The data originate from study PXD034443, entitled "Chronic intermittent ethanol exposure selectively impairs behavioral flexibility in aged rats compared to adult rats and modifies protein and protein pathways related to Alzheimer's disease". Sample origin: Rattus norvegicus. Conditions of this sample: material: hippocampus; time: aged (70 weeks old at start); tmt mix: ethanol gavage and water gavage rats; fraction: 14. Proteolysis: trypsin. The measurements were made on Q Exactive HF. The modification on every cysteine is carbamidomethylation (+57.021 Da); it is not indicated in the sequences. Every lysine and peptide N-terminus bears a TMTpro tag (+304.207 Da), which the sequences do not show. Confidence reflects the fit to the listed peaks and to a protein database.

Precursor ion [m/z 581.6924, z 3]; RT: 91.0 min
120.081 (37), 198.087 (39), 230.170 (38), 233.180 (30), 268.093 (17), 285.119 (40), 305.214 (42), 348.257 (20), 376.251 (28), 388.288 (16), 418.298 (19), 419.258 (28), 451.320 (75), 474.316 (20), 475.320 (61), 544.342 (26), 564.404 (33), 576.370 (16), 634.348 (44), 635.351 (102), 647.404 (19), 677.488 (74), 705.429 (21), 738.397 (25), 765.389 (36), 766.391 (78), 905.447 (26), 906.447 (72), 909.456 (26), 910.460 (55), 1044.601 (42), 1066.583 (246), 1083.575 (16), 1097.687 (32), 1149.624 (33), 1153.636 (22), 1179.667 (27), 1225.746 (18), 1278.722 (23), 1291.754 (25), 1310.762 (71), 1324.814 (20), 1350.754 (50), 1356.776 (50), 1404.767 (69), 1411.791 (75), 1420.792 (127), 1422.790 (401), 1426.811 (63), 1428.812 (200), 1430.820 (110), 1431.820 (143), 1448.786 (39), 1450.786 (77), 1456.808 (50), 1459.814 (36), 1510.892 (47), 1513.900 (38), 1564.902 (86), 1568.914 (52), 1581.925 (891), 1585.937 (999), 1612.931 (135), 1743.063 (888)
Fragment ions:
  451.320 y1 +K
  564.404 y2 +L
  677.488 y3 +I
  1097.687 y7
  1225.746 y8 +Q
  1324.814 y9 +V
  419.258 b1 +N
  1066.583 b7
  1179.667 b8 +I
  1743.063 p
  305.214 whole tag
Sequence: NVQGIIDILK, carrying a sodium ion in place of a proton (+21.982 Da) at an undetermined site [0.40]